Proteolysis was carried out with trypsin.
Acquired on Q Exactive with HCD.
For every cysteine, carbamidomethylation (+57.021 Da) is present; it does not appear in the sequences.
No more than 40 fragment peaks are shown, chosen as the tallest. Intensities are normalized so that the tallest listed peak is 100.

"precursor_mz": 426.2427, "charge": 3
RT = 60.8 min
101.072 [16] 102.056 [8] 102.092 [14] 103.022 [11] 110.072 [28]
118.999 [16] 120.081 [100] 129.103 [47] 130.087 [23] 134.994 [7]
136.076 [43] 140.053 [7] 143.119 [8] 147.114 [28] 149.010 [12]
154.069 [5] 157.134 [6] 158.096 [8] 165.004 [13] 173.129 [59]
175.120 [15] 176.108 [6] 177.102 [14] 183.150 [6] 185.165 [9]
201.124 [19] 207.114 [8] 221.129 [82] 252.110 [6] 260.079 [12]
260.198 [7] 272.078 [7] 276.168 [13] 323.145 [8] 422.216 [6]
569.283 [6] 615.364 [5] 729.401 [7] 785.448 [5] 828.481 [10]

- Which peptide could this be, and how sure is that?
  TFSIVNHAFLK
Probability: 99%

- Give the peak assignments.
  {"imm. H": 110.072, "imm. F": 120.081, "y1-H2O": 129.103, "y1-NH3": 130.087, "y1": 147.114, "internal SI-CO": 173.129, "internal SI": 201.124, "a2": 221.129, "internal NH": 252.110, "y2": 260.198, "internal NHA": 323.145, "internal VNHA": 422.216, "y5": 615.364, "y7": 828.481}

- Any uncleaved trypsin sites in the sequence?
  None.

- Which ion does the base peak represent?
  m/z 120.081 is identified as imm. F, representing the immonium ion of phenylalanine.

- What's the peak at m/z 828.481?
  That's y7 at m/z 828.481, in other words the last 7 residues (VNHAFLK), charge 1+.

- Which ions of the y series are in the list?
  y1, y2, y5 and y7.